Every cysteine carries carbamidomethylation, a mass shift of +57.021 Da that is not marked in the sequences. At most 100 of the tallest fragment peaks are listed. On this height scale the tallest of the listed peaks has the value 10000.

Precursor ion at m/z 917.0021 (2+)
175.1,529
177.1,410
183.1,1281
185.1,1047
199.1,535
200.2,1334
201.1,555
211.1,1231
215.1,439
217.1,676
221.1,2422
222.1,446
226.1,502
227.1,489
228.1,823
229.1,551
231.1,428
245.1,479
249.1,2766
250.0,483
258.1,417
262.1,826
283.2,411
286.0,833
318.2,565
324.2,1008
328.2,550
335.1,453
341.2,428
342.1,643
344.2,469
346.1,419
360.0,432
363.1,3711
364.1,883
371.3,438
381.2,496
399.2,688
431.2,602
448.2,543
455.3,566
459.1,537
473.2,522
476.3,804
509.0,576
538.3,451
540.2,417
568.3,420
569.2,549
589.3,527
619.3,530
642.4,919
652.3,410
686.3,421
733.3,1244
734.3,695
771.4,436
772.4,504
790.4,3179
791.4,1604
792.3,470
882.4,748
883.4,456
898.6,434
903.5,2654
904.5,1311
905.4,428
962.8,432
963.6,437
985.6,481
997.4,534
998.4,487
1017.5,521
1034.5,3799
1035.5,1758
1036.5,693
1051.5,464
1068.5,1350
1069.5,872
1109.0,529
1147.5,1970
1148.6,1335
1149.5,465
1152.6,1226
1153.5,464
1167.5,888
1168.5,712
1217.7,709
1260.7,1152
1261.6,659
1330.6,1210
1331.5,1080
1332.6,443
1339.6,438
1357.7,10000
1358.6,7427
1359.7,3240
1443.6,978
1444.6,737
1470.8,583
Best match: TFNLPLLMLGGGGYTIR[Label:13C(6)15N(4)] - 99%
Elemental formula: C78[13C]6H135N17[15N]4O22S; Calculated mass: 1831.9894 Da; Mass error: +0.1 ppm; Cleavages seen: 12 of 16; Neutral mass: 1831.990 Da; Residues whose order the peaks leave open: T1-F2, G13-Y14, T15-I16
Peak labels: y1 at 185.1, y3 at 399.2, y5 at 619.3, y7 at 733.3, y8 at 790.4, y9 at 903.5, y10 at 1034.5, y11 at 1147.5, y12 at 1260.7, y13 at 1357.7, y14 at 1470.8, b2 at 249.1, b3 at 363.1, b4 at 476.3, b6 at 686.3, y3-H2O at 381.2, y8-H2O at 772.4, y10-NH3 at 1017.5, b2-H2O at 231.1, b3-NH3 at 346.1, b4-NH3 at 459.1, a2 at 221.1, a3 at 335.1, a4 at 448.2, a7 at 771.4, b3 isotope at 364.1, y7 isotope at 734.3, y8 isotope at 791.4, y9 isotope at 904.5, y10 isotope at 1035.5, y11 isotope at 1148.6, y12 isotope at 1261.6, y13 isotope at 1358.6

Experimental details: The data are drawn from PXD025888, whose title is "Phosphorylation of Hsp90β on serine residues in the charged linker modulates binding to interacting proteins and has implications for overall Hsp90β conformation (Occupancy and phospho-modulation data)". Sample: Homo sapiens. Acquisition was done on Orbitrap Fusion. Fragment tolerance: 0.5 m/z.